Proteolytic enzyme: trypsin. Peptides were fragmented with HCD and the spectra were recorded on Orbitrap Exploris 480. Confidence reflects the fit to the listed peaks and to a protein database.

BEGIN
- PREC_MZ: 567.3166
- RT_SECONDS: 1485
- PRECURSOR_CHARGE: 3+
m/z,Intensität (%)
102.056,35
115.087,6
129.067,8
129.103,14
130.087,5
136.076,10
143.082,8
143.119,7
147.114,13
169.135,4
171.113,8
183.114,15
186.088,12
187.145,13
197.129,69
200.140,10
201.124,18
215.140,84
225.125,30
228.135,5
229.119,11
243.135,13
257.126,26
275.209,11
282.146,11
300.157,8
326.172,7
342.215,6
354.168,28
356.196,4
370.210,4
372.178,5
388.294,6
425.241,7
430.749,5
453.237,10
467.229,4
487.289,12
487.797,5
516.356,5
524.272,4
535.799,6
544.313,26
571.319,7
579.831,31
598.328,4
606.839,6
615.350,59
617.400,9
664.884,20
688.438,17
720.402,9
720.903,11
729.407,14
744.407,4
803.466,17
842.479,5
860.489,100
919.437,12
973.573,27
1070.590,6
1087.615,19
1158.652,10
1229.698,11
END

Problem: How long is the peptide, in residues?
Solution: Number of residues: 16.

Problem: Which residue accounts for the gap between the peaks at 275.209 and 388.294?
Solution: The separation is 113.085, consistent with leucine or isoleucine (L/I) at residue mass 113.084.

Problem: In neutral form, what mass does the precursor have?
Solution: The calculation (m/z − 1.00728) × 3 returns 1698.928 Da.

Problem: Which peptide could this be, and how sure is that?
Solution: EIEVAANLGDATQLKK
Probability correct: 0.99

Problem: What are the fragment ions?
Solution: 102.056 (a1), 115.087 (int AA-CO), 129.103 (y1-H2O), 130.087 (y1-NH3), 143.082 (int AA), 143.119 (int VA-CO), 147.114 (y1), 171.113 (int VA), 186.088 (int AN), 200.140 (int NL-CO), 201.124 (int EV-CO), 215.140 (a2), 225.125 (b2-H2O), 228.135 (int NL), 229.119 (int EV), 243.135 (b2), 257.126 (int AAN), 275.209 (y2), 282.146 (int EVA-H2O), 300.157 (int EVA), 354.168 (b3-H2O), 356.196 (int VAAN), 370.210 (int AANL), 372.178 (b3), 388.294 (y3), 430.749 (y8++), 453.237 (b4-H2O), 487.289 (y9++), 516.356 (y4), 524.272 (b5-H2O), 535.799 (y10-NH3++), 544.313 (y10++), 571.319 (y11-NH3++), 579.831 (y11++), 606.839 (y12-NH3++), 615.350 (y12++), 617.400 (y5), 664.884 (y13++), 688.438 (y6), 720.402 (y14-H2O++), 720.903 (y14-H2O++ isotope), 729.407 (y14++), 803.466 (y7), 842.479 (y8-H2O), 860.489 (y8), 973.573 (y9), 1070.590 (y10-NH3), 1087.615 (y10), 1158.652 (y11), 1229.698 (y12)

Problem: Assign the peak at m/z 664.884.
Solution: m/z 664.884 represents y13++, namely the last 13 residues (VAANLGDATQLKK), charge 2+.

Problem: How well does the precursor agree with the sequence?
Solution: Taking 567.3123 as the calculated m/z, the error equals +7.5 ppm.

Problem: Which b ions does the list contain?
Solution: b2 and b3.

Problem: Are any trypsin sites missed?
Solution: Count: 1. Location: after K15.